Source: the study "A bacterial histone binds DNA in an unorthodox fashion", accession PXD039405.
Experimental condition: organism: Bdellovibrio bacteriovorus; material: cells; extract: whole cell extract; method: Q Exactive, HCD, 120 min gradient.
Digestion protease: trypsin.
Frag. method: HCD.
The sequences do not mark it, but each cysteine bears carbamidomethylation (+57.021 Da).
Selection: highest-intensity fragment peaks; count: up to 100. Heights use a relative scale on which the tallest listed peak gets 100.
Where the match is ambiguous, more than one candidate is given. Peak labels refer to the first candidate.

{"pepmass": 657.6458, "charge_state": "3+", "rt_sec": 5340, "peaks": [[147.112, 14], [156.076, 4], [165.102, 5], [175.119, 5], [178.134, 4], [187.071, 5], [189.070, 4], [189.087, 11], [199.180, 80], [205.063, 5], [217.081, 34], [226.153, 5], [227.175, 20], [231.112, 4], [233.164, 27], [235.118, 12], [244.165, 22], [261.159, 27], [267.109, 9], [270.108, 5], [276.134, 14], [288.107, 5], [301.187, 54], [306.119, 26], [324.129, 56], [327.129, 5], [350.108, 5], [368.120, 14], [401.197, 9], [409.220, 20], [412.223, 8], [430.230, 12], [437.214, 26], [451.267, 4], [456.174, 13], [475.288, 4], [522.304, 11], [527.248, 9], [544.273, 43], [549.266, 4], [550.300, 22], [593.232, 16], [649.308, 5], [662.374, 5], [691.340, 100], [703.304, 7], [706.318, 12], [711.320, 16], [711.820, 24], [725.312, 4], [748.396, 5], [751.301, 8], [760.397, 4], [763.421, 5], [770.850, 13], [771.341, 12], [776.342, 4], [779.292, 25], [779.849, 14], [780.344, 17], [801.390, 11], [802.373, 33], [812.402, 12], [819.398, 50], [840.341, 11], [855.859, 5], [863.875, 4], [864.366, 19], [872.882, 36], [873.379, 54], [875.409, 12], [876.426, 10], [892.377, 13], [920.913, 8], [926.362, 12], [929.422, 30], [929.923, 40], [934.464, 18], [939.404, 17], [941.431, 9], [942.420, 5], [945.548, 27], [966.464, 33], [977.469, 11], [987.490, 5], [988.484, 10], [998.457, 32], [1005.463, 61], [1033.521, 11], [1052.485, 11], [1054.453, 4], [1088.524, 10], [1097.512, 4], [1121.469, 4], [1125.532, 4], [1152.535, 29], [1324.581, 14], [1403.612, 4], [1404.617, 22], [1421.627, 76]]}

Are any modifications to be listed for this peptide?
No.

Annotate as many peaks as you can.
| m/z | ion |
|---|---|
| 147.112 | y1 +K |
| 244.165 | y2 +P |
| 301.187 | y3 +G |
| 430.230 | y4 +E |
| 544.273 | y5 +N |
| 691.340 | y6 +F |
| 966.464 | y8 +FQ |
| 1324.581 | y12 |
| 1421.627 | y13 +P |
| 711.320 | y13^2 |
| 779.849 | y14^2 +H |
| 872.882 | y16^2 +GE |
| 929.422 | y17^2 +L |
| 227.175 | b2 +IL |
| 550.300 | b5 +GEH |
| 819.398 | b8 +PGD |
| 876.426 | b9 +G |
| 1005.463 | b10 +E |
| 1152.535 | b11 +F |
| 226.153 | y2-H2O |
| 412.223 | y4-H2O |
| 527.248 | y5-NH3 |
| 802.373 | y7-NH3 |
| 1403.612 | y13-H2O |
| 1404.617 | y13-NH3 |
| 770.850 | y14-H2O^2 |
| 863.875 | y16-H2O^2 |
| 864.366 | y16-NH3^2 |
| 920.913 | y17-NH3^2 |
| 801.390 | b8-H2O |
| 401.197 | b8-H2O^2 |
| 199.180 | a2 |
| 522.304 | a5 |
| 977.469 | a10 |
| 187.071 | internal GE |
| 235.118 | internal HP |
| 267.109 | internal EH |
| 270.108 | internal PGD |
| 276.134 | internal FQ |
| 306.119 | internal GEH-H2O |
| 324.129 | internal GEH |
| 327.129 | internal PGDG |
| 437.214 | internal LGEH |
| 456.174 | internal PGDGE |
| 711.820 | y13^2 isotope |
| 780.344 | y14^2 isotope |
| 873.379 | y16^2 isotope |
| 929.923 | y17^2 isotope |

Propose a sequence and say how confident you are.
- ILGEHPGDGEFQFNEGPK [99%]